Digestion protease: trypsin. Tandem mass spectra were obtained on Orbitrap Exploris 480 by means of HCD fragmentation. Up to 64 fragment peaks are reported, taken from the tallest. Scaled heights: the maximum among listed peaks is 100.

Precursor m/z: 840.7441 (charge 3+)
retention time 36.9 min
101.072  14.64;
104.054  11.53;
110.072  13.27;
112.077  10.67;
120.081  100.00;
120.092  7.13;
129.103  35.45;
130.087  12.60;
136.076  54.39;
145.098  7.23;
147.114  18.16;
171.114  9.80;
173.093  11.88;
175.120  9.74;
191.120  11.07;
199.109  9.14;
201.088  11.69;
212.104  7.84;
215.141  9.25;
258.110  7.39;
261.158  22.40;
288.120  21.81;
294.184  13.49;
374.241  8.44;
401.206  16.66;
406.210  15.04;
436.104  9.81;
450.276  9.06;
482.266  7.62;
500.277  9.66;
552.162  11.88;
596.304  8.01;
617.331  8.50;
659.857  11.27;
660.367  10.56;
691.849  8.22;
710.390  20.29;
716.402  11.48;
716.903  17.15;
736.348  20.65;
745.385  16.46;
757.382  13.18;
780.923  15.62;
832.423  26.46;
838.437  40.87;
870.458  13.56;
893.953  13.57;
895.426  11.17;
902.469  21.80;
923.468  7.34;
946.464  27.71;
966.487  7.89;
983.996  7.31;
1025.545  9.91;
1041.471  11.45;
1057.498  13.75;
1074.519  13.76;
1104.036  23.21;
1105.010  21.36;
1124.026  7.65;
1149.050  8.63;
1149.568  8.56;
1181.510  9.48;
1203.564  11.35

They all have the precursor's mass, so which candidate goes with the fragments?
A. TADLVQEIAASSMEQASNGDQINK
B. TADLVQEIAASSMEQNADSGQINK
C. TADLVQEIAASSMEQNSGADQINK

C, which is TADLVQEIAASSMEQNSGADQINK. b and y ions with a match: 13 for A, 13 for B and 15 for C.

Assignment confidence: confident, 99%
Annotation: 129.103 (y1-H2O) | 946.464 (y9) | 832.423 (y8) | 261.158 (y2) | 288.120 (b3) | 147.114 (y1) | 401.206 (b4) | 745.385 (y7) | 101.072 (imm Q) | 1074.519 (y10) | 1057.498 (y10-NH3) | 870.458 (b8) | 757.382 (b7) | 130.087 (y1-NH3) | 173.093 (b2) | 104.054 (imm M) | 1203.564 (y11) | 500.277 (b5) | 617.331 (y5) | 374.241 (y3) | 482.266 (b5-H2O) | 145.098 (a2)